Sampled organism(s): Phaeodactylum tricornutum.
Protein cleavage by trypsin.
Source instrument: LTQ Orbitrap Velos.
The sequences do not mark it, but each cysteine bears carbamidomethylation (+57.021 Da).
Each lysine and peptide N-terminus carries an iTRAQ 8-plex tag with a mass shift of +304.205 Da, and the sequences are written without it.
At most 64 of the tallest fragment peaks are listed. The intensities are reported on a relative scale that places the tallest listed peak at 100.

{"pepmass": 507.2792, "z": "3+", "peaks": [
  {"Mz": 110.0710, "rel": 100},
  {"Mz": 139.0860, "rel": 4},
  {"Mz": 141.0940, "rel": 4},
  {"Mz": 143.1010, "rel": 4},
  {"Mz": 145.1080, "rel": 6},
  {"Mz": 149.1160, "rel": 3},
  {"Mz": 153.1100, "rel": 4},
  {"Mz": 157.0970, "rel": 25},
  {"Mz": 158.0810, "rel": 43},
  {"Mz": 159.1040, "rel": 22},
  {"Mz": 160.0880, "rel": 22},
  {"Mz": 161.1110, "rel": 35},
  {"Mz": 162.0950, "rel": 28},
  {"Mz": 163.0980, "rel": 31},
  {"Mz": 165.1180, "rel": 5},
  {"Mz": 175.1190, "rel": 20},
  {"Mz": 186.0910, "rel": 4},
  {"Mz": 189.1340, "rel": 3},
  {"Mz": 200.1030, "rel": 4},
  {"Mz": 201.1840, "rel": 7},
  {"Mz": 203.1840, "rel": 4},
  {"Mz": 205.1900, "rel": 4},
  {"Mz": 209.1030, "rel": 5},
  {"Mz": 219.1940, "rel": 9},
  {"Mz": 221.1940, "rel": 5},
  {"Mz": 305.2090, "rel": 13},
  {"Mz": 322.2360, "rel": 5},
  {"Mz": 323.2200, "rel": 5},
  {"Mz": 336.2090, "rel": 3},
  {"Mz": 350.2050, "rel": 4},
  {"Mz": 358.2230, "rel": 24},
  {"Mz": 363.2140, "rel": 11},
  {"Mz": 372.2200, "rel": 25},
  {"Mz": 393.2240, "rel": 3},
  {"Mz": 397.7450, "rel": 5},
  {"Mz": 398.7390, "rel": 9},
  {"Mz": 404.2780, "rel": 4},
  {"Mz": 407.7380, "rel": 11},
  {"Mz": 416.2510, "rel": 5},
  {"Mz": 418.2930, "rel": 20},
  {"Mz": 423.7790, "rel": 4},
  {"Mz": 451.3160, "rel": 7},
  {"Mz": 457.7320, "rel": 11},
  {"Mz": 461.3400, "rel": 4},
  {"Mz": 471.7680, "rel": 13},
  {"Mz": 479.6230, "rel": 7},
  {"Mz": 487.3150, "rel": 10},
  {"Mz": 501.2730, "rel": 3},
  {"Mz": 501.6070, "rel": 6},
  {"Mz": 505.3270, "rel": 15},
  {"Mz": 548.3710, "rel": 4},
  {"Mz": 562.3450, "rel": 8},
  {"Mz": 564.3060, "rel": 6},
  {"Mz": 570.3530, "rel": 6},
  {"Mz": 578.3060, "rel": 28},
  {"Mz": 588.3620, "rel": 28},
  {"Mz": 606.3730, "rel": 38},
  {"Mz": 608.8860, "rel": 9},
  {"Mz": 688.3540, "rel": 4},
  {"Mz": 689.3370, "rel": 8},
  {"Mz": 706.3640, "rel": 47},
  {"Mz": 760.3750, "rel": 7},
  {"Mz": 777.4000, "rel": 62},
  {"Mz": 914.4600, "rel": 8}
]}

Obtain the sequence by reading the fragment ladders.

The precursor ion (m/z 507.2792, charge 3+) has a neutral mass of 1518.816 Da.

y ladder from the C-terminus, baseline water + proton = 19.018:
y1 175.1190: +156.1012 = R
y3 393.2240: +218.1050 = maybe A + F; order not shown
y5 578.3060: +185.0820 = maybe A + N, or G + Q; order not shown
y6 706.3640: +128.0580 = Q
y7 777.4000: +71.0360 = A
y8 914.4600: +137.0600 = H
Interval from the last y ion to the full peptide (MH+): 605.36 = a gap, not read here

The b-ion series, read from the N-terminus, with a start of 1.007 (one proton):
b1 418.2930: +417.2857 = L/I with the terminal +304.21
b2 505.3270: +87.0340 = S
b3 606.3730: +101.0460 = T

These steps get as far as LSTHAQ<gap 185.0820><gap 218.1050>R, leaving the gaps open. Each L may be isoleucine.

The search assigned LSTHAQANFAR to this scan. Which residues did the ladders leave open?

The gap of 185.0820 is AN, calculated 185.080.
The gap of 218.1050 is FA, calculated 218.106.
Total: 1518.821 Da calculated, 1518.816 Da from the precursor.

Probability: 99%
Assigned peaks: imm. H at 110.0710, y1 at 175.1190, int(AQ) at 200.1030, int(HA) at 209.1030, b4-H2O++ at 363.2140, b4++ at 372.2200, y3 at 393.2240, b5-H2O++ at 398.7390, b5++ at 407.7380, b1 at 418.2930, y8++ at 457.7320, b6++ at 471.7680, b2-H2O at 487.3150, precursor-H2O+++ at 501.2730, precursor-NH3+++ at 501.6070, b2 at 505.3270, b8++ at 564.3060, y5 at 578.3060, b3-H2O at 588.3620, b3 at 606.3730, y6-NH3 at 689.3370, y6 at 706.3640, y7-NH3 at 760.3750, y7 at 777.4000, y8 at 914.4600